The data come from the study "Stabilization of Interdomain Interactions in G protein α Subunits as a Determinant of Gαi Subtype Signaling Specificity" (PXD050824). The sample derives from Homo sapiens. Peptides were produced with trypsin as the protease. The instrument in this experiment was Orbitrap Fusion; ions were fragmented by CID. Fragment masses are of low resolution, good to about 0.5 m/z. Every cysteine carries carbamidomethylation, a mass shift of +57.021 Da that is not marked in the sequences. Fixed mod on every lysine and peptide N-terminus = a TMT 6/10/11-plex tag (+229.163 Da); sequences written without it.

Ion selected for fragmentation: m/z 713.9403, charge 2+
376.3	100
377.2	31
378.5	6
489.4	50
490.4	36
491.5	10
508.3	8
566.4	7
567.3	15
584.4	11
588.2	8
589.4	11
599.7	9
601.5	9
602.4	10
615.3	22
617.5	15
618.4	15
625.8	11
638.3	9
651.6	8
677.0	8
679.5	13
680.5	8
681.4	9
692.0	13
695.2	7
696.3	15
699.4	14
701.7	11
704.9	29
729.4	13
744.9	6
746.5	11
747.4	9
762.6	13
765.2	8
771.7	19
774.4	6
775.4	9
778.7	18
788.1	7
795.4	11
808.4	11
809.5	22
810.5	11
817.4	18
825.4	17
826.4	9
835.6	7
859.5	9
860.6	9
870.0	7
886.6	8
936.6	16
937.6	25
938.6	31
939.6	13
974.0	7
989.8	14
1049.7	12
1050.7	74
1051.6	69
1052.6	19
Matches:
- M(ox)IYATLLK (0.98)
Formula: C61[13C]8H117N11[15N]2O16S
Theoretical neutral mass: 1425.8671 Da
Precursor mass error: -0.7 ppm
Bond coverage: 6 of 7
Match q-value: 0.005
Protein match: WD repeat-containing protein 17 (WDR17, Q8IZU2)
Taxon: Homo sapiens
Precursor neutral mass: 1425.866 Da
Order not fixed by the main ion series: A4-T5
Peak annotations: 376.3 y1 | 489.4 y2 | 602.4 y3 | 704.9 prec-H2O(2+) | 774.4 y5 | 825.4 b5 | 826.4 b5 13C | 937.6 y6 | 938.6 b6 | 939.6 b6 13C | 1050.7 y7